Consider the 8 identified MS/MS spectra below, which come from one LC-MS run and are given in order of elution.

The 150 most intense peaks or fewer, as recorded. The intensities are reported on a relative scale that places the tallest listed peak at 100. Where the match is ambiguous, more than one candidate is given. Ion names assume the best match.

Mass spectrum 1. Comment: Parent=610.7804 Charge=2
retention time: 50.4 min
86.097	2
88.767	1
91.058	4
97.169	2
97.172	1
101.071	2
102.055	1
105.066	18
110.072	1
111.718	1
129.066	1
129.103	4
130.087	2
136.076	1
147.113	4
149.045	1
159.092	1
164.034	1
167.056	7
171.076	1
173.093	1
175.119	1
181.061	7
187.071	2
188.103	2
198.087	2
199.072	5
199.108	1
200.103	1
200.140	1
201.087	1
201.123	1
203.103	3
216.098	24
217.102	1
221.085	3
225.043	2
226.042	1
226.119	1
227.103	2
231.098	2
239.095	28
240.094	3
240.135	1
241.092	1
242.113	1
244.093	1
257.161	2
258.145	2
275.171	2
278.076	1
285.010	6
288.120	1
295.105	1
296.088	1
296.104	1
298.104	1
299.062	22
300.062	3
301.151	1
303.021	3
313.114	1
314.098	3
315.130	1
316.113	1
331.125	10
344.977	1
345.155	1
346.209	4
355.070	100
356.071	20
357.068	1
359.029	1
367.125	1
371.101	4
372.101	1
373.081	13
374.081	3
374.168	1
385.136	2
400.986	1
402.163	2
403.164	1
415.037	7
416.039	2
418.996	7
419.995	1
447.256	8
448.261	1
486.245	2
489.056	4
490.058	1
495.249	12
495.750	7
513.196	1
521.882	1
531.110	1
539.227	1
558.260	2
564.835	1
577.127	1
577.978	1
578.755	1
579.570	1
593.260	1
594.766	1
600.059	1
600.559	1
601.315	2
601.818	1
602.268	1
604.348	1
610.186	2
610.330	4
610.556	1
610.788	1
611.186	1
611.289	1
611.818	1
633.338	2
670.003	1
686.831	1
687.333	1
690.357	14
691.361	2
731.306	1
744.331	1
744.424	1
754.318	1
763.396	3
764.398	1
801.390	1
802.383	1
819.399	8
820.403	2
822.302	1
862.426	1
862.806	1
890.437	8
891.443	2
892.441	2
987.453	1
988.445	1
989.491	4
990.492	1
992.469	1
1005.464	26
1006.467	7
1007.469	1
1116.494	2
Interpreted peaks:
mz,ion
101.071,Q immonium
102.055,E immonium
129.103,y1-H2O
130.087,y1-NH3
147.113,y1
159.092,W immonium
188.103,a2
198.087,b2-H2O
199.072,b2-NH3
216.098,b2
217.102,b2 M+1
257.161,y2-H2O
258.145,y2-NH3
275.171,y2
298.104,int(DAE-H2O)
301.151,int(TAQ)
313.114,b3-H2O
314.098,b3-NH3
315.130,int(QDA)
316.113,int(DAE)
331.125,b3
345.155,int(GWT)
346.209,y3
374.168,a4
385.136,b4-NH3
402.163,b4
403.164,b4 M+1
447.256,y4
448.261,y4 M+1
513.196,b5-H2O
558.260,y10-H2O++
602.268,precursor-NH3++
633.338,y5
690.357,y6
691.361,y6 M+1
801.390,y7-H2O
819.399,y7
820.403,y7 M+1
890.437,y8
891.443,y8 M+1
892.441,y8 M+2
987.453,y9-H2O
1005.464,y9
1006.467,y9 M+1
1007.469,y9 M+2
1116.494,y10-NH3
ID: SQDAEGWTAQK
Match probability: 99%
Also possible: none close
Error: -0.6 ppm

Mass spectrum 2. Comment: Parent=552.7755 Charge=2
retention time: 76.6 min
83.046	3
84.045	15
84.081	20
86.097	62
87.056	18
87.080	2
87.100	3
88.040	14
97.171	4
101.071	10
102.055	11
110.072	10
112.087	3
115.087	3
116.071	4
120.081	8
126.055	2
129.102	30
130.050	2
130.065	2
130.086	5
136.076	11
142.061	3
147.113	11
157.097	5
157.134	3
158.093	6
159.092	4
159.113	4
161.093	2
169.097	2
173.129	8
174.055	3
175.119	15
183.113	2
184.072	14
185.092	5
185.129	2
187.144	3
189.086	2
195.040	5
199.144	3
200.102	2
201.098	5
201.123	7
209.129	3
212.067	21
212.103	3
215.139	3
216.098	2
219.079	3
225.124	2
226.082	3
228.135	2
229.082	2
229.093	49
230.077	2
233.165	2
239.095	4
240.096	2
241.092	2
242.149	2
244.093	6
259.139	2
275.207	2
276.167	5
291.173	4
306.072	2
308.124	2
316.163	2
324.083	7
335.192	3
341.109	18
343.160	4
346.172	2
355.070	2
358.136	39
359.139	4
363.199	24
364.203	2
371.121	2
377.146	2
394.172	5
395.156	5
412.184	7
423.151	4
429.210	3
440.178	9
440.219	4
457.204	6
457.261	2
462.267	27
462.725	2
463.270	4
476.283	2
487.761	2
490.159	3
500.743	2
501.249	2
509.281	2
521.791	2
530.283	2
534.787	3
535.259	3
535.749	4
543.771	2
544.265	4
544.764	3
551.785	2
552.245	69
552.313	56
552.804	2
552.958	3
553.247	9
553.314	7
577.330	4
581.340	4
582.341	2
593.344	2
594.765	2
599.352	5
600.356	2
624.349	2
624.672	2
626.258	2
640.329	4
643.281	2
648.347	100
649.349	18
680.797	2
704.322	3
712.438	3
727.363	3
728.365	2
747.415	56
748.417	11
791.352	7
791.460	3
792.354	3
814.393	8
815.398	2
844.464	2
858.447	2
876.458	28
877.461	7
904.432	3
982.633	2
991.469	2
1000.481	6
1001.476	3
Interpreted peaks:
mz,ion
84.045,E-H2O immonium
87.056,a1
102.055,E immonium
112.087,R-NH3 immonium
158.093,y1-NH3
159.092,W immonium
161.093,int(ST-CO)
175.119,y1
189.086,int(ST)
201.098,a2
212.067,b2-NH3
216.098,int(NE-CO)
226.082,int(NE-H2O)
229.093,b2
244.093,int(NE)
259.139,y2-NH3
276.167,y2
316.163,y5-NH3++
341.109,b3-NH3
343.160,int(NEV)
346.172,y3-NH3
358.136,b3
359.139,b3 M+1
363.199,y3
364.203,y3 M+1
429.210,a4
440.178,b4-NH3
457.204,b4
462.267,y4
463.270,y4 M+1
543.771,precursor-H2O++
544.265,precursor-NH3++
544.764,precursor-NH3++ M+1
626.258,b5-NH3
643.281,b5
648.347,y5
649.349,y5 M+1
747.415,y6
748.417,y6 M+1
858.447,y7-H2O
876.458,y7
877.461,y7 M+1
ID: NNEVWVSTR
Match probability: 99%
Also possible: none close
Error: +0.4 ppm

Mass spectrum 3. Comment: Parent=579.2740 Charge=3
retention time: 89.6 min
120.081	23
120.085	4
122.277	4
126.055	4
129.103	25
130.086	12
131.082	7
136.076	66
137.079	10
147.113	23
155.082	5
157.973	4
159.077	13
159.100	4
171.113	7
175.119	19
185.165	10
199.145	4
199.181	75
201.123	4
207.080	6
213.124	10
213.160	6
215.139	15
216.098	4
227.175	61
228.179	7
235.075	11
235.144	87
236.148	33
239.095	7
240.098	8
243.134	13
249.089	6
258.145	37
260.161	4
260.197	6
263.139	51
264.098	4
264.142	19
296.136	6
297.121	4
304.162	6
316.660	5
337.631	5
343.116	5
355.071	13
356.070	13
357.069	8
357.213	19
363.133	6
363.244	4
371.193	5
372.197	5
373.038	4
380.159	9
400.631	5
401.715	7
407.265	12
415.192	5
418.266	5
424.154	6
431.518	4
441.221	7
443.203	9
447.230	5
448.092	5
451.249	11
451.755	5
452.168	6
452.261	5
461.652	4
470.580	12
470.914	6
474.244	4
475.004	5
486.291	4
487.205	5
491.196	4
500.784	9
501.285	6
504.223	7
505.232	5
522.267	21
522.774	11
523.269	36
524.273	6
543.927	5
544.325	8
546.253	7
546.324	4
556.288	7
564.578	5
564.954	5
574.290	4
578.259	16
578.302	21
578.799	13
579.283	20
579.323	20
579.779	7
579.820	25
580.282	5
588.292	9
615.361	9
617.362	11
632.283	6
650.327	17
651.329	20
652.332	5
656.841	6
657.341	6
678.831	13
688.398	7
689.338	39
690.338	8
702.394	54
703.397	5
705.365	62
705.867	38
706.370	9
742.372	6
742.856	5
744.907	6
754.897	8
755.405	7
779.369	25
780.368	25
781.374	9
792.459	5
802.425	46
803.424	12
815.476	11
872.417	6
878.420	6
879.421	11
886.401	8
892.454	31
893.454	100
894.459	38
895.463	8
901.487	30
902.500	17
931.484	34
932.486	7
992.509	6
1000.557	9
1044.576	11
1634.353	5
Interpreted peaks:
mz,ion
120.081,F immonium
129.103,y1-H2O
130.086,y1-NH3
147.113,y1
207.080,a2
235.075,b2
260.197,y2
363.133,b3
407.265,y3
491.196,b4
544.325,y4
615.361,y5
678.831,y12-NH3++
702.394,y6
703.397,y6 M+1
742.372,y13-H2O++
742.856,y13-NH3++
815.476,y7
ID: M(ox)SQQNNDSISAHFIK
Match probability: 90%
Also possible: none close
Error: +0.4 ppm

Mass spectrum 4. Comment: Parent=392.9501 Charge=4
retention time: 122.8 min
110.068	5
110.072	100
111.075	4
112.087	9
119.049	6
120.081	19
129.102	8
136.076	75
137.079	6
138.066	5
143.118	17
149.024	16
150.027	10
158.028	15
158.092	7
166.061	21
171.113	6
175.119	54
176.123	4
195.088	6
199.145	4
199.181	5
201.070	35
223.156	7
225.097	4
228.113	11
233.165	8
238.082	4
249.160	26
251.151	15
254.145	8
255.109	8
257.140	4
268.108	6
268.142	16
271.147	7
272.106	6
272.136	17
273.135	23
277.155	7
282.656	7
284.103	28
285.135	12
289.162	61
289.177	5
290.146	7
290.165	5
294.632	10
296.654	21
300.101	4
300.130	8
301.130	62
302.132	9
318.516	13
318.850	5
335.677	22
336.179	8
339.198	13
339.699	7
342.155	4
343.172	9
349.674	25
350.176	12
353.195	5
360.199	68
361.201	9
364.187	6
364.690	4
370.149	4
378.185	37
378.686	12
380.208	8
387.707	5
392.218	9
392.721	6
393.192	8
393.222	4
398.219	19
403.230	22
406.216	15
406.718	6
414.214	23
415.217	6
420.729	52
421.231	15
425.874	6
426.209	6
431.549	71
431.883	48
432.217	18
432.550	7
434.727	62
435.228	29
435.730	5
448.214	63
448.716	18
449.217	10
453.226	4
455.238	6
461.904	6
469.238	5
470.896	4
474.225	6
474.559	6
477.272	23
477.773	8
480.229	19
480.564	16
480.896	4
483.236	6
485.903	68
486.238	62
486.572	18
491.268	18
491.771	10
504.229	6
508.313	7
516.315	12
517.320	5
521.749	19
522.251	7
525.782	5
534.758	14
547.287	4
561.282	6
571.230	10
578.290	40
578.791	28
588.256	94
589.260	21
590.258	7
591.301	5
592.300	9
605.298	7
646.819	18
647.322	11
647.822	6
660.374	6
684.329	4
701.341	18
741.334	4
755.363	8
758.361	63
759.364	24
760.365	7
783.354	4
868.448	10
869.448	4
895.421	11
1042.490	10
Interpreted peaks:
mz,ion
110.072,H immonium
111.075,H immonium M+1
112.087,R-NH3 immonium
120.081,F immonium
136.076,Y immonium
137.079,Y immonium M+1
143.118,int(GL-CO)
158.092,y1-NH3
171.113,int(GL)
175.119,y1
176.123,y1 M+1
195.088,int(HG)
223.156,int(HL-CO)
249.160,a2
251.151,int(HL)
257.140,int(FH-CO)
271.147,b6+++
272.106,int(C(nem)A-CO)
272.136,y2-NH3
273.135,int(YH-CO)
277.155,b2
285.135,int(FH)
289.162,y2
290.165,y2 M+1
294.632,y4++
300.101,int(C(nem)A)
301.130,int(YH)
302.132,int(YH) M+1
342.155,int(FHG)
343.172,y3-NH3
360.199,y3
361.201,y3 M+1
398.219,int(HLF)
406.216,b6++
406.718,b6++ M+1
414.214,b3
415.217,b3 M+1
431.549,y10+++
431.883,y10+++ M+1
432.217,y10+++ M+2
432.550,y10+++ M+3
434.727,b7++
435.228,b7++ M+1
435.730,b7++ M+2
448.214,y7++
448.716,y7++ M+1
449.217,y7++ M+2
455.238,int(LFHG)
485.903,y11+++
486.238,y11+++ M+1
486.572,y11+++ M+2
491.268,b8++
491.771,b8++ M+1
521.749,y8++
522.251,y8++ M+1
561.282,int(YHLF)
571.230,y4-NH3
578.290,y9++
578.791,y9++ M+1
588.256,y4
589.260,y4 M+1
590.258,y4 M+2
605.298,b9++
646.819,y10++
647.322,y10++ M+1
647.822,y10++ M+2
701.341,y5
741.334,y6-NH3
758.361,y6
759.364,y6 M+1
760.365,y6 M+2
868.448,b7
869.448,b7 M+1
895.421,y7
1042.490,y8
ID: IYHLFHGLC(nem)ANR
Match probability: 99%
Also possible: none close
Error: -0.3 ppm

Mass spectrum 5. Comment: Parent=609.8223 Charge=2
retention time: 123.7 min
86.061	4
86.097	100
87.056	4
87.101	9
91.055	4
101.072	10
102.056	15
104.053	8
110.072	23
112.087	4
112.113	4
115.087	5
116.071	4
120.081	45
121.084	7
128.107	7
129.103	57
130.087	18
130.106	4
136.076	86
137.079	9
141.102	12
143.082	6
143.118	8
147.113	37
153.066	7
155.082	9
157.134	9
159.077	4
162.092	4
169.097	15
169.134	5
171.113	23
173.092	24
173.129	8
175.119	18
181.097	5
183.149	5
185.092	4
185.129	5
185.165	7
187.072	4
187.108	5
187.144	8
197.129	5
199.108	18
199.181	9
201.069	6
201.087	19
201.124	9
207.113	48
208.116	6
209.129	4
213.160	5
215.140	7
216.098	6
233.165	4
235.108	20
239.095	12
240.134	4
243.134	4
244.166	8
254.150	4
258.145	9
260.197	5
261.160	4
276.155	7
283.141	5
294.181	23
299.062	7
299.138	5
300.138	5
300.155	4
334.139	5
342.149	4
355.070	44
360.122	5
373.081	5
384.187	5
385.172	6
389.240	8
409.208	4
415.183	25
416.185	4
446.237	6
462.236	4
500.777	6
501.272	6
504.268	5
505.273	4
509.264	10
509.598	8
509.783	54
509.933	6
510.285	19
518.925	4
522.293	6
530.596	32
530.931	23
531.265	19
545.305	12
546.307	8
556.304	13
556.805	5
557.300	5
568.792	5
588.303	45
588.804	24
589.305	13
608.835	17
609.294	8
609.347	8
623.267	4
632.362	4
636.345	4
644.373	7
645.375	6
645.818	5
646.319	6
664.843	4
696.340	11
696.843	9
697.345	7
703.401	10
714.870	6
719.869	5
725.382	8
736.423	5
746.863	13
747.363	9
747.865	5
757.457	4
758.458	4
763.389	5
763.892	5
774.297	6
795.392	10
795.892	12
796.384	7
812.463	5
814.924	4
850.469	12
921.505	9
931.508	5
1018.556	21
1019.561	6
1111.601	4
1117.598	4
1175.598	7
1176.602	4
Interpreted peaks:
mz,ion
86.097,L/I immonium
87.056,N immonium
87.101,L/I immonium M+1
102.056,E immonium
120.081,F immonium
121.084,F immonium M+1
129.103,y1-H2O
130.087,y1-NH3
130.106,y1-H2O M+1
147.113,y1
173.092,a2
201.087,b2
283.141,int(PAN)
294.181,y2
384.187,int(PANT)
409.208,y3
500.777,y9-H2O++
501.272,y9-NH3++
509.783,y9++
510.285,y9++ M+1
522.293,y4
736.423,y6
850.469,y7
921.505,y8
1018.556,y9
1019.561,y9 M+1
ID: AEPANTIIDFK
Match probability: 99%
Also possible: none close
Error: +0.7 ppm

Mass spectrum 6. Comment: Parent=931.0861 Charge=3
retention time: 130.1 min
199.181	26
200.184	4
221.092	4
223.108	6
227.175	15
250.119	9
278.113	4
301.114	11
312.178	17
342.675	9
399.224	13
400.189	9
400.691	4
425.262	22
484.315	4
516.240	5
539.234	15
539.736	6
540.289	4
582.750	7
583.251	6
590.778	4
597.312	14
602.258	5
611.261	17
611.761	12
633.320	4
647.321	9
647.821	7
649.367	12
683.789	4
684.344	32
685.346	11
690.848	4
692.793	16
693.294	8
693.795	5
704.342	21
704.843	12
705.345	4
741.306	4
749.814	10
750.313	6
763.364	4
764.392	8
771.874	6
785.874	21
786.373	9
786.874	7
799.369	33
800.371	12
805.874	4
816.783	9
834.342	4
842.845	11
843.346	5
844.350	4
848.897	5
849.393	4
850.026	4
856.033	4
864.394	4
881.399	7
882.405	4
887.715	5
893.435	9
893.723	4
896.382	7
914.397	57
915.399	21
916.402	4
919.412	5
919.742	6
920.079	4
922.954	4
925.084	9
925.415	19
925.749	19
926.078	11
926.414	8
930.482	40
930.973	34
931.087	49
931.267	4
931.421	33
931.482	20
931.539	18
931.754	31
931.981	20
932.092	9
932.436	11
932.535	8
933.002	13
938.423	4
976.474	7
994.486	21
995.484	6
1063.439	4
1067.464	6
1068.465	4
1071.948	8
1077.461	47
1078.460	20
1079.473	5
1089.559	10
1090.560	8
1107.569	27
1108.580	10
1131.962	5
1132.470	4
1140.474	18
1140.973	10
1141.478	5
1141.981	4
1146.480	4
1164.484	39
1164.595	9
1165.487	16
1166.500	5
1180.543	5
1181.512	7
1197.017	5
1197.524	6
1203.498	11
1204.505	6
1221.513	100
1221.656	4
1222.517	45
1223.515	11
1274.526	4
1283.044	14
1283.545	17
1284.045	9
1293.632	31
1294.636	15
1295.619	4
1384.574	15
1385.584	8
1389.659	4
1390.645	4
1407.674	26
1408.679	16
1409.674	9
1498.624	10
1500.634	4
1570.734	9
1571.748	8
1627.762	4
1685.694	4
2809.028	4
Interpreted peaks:
mz,ion
199.181,a2
200.184,a2 M+1
221.092,int(YG)
227.175,b2
250.119,int(NY-CO)
278.113,int(NY)
301.114,int(GEN)
312.178,y2
342.675,y6++
399.224,b4
400.189,y7++
400.691,y7++ M+1
425.262,y3
539.234,y9++
539.736,y9++ M+1
540.289,y4
582.750,y10++
583.251,y10++ M+1
597.312,y5
602.258,y11-H2O++
611.261,y11++
611.761,y11++ M+1
647.321,b12++
647.821,b12++ M+1
649.367,b6
683.789,y12-H2O++
684.344,y6
685.346,y6 M+1
692.793,y12++
693.294,y12++ M+1
693.795,y12++ M+2
704.342,b13++
704.843,b13++ M+1
705.345,b13++ M+2
741.306,y13-NH3++
749.814,y13++
750.313,y13++ M+1
764.392,b7
785.874,b14++
786.373,b14++ M+1
786.874,b14++ M+2
799.369,y7
800.371,y7 M+1
805.874,b15-NH3++
842.845,y15++
843.346,y15++ M+1
848.897,b16-H2O++
849.393,b16-H2O++ M+1
893.435,b8
896.382,y8-H2O
914.397,y8
915.399,y8 M+1
916.402,y8 M+2
925.084,precursor-H2O+++
925.415,precursor-NH3+++
925.749,precursor-NH3+++ M+1
926.078,precursor-NH3+++ M+2
926.414,precursor-NH3+++ M+3
931.087,precursor+++
931.421,precursor+++ M+1
931.754,precursor+++ M+2
932.092,precursor+++ M+3
976.474,b9-H2O
994.486,b9
995.484,b9 M+1
1063.439,y19-NH3++
1071.948,y19++
1077.461,y9
1078.460,y9 M+1
1089.559,b10-H2O
1090.560,b10-H2O M+1
1107.569,b10
1108.580,b10 M+1
1131.962,y20-NH3++
1132.470,y20-NH3++ M+1
1140.474,y20++
1140.973,y20++ M+1
1141.478,y20++ M+2
1141.981,y20++ M+3
1146.480,y10-H2O
1164.484,y10
1164.595,b11
1165.487,y10 M+1
1166.500,y10 M+2
1197.017,y21++
1197.524,y21++ M+1
1203.498,y11-H2O
1204.505,y11-H2O M+1
1221.513,y11
1222.517,y11 M+1
1223.515,y11 M+2
1274.526,y23-NH3++
1283.044,y23++
1283.545,y23++ M+1
1284.045,y23++ M+2
1293.632,b12
1294.636,b12 M+1
1384.574,y12
1385.584,y12 M+1
1389.659,b13-H2O
1390.645,b13-NH3
1407.674,b13
1408.679,b13 M+1
1409.674,b13 M+2
1498.624,y13
1570.734,b14
1571.748,b14 M+1
1627.762,b15
ID: LLGDIHDETLGENYGSYDDSGDIHR
Match probability: 99%
Also possible: none close
Error: -0.2 ppm

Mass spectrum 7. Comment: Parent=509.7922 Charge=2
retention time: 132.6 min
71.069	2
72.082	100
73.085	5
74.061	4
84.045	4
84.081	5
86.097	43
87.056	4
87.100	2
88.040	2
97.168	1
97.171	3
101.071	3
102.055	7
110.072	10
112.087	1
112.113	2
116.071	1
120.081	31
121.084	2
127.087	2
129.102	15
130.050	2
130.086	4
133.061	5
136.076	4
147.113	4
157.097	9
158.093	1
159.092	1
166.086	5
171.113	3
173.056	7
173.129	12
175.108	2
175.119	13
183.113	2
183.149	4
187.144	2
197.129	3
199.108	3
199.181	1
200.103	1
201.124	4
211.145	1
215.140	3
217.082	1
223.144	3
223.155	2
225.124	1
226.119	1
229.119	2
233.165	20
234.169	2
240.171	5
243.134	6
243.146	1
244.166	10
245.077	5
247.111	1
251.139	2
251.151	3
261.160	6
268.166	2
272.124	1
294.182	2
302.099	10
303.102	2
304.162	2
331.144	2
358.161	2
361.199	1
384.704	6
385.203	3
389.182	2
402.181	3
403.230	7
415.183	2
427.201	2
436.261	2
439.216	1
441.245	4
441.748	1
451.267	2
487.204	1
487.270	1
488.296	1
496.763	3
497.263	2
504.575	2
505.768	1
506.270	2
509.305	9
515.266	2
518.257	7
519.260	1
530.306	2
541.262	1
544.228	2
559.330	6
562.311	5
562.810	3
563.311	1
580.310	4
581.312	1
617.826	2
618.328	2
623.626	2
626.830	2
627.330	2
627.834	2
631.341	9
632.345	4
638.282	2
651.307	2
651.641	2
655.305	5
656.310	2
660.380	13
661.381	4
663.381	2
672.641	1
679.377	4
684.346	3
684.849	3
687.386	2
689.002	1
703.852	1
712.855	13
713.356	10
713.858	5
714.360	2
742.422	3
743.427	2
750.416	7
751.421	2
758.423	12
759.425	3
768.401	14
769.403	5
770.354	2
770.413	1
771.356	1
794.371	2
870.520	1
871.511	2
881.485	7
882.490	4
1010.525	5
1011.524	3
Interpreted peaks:
mz,ion
84.045,Q-NH3 immonium
84.081,K-NH3 immonium
86.097,L/I immonium
87.100,L/I immonium M+1
101.071,Q immonium
120.081,F immonium
121.084,F immonium M+1
129.102,y1-H2O
130.086,y1-NH3
147.113,y1
233.165,a2
234.169,a2 M+1
244.166,y2
261.160,b2
331.144,int(AQM)
402.181,int(AQMA)
436.261,y8++
559.330,y5
687.386,y6
758.423,y7
759.425,y7 M+1
871.511,y8
ID: FLAQMALPK
Match probability: 99%
Also possible: none close
Error: +1.7 ppm
Likely co-fragmented peptide: VGDELELHIDVER, charge 3, m/z 508.59; its peaks: b2 157.097, y1 175.119, b3 272.124, y2 304.162, y3 403.230, y4 518.257, y5 631.341, y6 768.401, y7 881.485, y8 1010.525

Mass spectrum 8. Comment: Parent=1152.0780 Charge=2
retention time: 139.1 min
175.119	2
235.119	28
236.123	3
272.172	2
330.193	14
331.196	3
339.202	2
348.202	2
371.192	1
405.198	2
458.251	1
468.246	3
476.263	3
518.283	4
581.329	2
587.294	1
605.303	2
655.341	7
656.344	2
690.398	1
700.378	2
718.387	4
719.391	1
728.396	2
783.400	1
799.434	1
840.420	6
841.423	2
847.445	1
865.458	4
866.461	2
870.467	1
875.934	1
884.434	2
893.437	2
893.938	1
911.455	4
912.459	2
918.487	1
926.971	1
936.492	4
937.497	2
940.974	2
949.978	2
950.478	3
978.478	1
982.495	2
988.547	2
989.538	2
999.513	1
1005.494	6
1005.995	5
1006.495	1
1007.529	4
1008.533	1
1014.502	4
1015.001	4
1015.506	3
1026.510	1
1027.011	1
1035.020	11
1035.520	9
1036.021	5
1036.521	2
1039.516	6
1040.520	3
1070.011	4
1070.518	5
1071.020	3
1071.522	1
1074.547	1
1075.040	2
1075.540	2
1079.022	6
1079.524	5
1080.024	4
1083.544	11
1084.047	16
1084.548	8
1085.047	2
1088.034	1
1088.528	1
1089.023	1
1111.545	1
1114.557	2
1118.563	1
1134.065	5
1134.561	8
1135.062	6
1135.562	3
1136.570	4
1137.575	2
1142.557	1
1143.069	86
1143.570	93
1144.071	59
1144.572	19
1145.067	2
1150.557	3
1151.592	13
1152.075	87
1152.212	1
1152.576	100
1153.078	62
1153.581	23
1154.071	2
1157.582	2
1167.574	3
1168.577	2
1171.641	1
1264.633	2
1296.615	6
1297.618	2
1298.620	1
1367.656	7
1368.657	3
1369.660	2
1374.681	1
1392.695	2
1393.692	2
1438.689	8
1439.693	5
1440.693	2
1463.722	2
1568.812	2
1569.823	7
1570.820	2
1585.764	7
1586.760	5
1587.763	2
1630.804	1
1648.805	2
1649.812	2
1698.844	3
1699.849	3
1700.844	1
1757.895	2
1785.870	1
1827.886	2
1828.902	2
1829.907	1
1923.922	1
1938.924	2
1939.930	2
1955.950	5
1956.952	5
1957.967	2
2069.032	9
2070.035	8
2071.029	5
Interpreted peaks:
mz,ion
235.119,b2
236.123,b2 M+1
330.193,b3-H2O
331.196,b3-H2O M+1
339.202,int(PLQ)
348.202,b3
371.192,int(LQE)
405.198,y3
458.251,b4-H2O
468.246,int(PLQE)
476.263,b4
518.283,y4
581.329,int(PLQEL)
587.294,b5-H2O
605.303,b5
655.341,y5
656.344,y5 M+1
690.398,a6
700.378,b6-H2O
718.387,b6
719.391,b6 M+1
728.396,int(PLQELF)
783.400,y6
840.420,y7
841.423,y7 M+1
847.445,b7-H2O
865.458,b7
866.461,b7 M+1
884.434,b17-H2O++
893.437,b17++
893.938,b17++ M+1
911.455,y8
912.459,y8 M+1
918.487,b8-H2O
936.492,b8
937.497,b8 M+1
940.974,b18-H2O++
949.978,b18++
950.478,b18++ M+1
978.478,y18++
982.495,y9
1005.494,b19-H2O++
1005.995,b19-H2O++ M+1
1006.495,b19-H2O++ M+2
1007.529,b9
1008.533,b9 M+1
1014.502,b19++
1015.001,b19++ M+1
1015.506,b19++ M+2
1026.510,y19-NH3++
1027.011,y19-NH3++ M+1
1035.020,y19++
1035.520,y19++ M+1
1036.021,y19++ M+2
1036.521,y19++ M+3
1039.516,y10
1040.520,y10 M+1
1070.011,b20-H2O++
1070.518,b20-H2O++ M+1
1071.020,b20-H2O++ M+2
1071.522,b20-H2O++ M+3
1074.547,y20-H2O++
1075.040,y20-H2O++ M+1
1075.540,y20-H2O++ M+2
1079.022,b20++
1079.524,b20++ M+1
1080.024,b20++ M+2
1083.544,y20++
1084.047,y20++ M+1
1084.548,y20++ M+2
1085.047,y20++ M+3
1118.563,b10-H2O
1136.570,b10
1137.575,b10 M+1
1143.069,precursor-H2O++
1143.570,precursor-H2O++ M+1
1144.071,precursor-H2O++ M+2
1144.572,precursor-H2O++ M+3
1152.075,precursor++
1152.576,precursor++ M+1
1153.078,precursor++ M+2
1153.581,precursor++ M+3
1167.574,y11
1168.577,y11 M+1
1264.633,b11
1296.615,y12
1297.618,y12 M+1
1298.620,y12 M+2
1367.656,y13
1368.657,y13 M+1
1369.660,y13 M+2
1374.681,b13-H2O
1392.695,b13
1393.692,b13 M+1
1438.689,y14
1439.693,y14 M+1
1440.693,y14 M+2
1463.722,b14
1585.764,y15
1586.760,y15 M+1
1587.763,y15 M+2
1630.804,b16-H2O
1648.805,b16
1649.812,b16 M+1
1698.844,y16
1699.849,y16 M+1
1700.844,y16 M+2
1785.870,b17
1827.886,y17
1828.902,y17 M+1
1829.907,y17 M+2
1938.924,y18-NH3
1939.930,y18-NH3 M+1
1955.950,y18
1956.952,y18 M+1
1957.967,y18 M+2
2069.032,y19
2070.035,y19 M+1
2071.029,y19 M+2
ID: HPLQELFAAEQGAAGQHLEEK
Match probability: 99%
Also possible: none close
Error: +3.1 ppm

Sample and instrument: The sample material stems from Drosophila melanogaster. Conditions of this sample: strain: S2R+; material: cells; genotype: control knockdown (lacZ dsRNA). Proteins were proteolysed with trypsin. Instrument: Q Exactive Plus, HCD.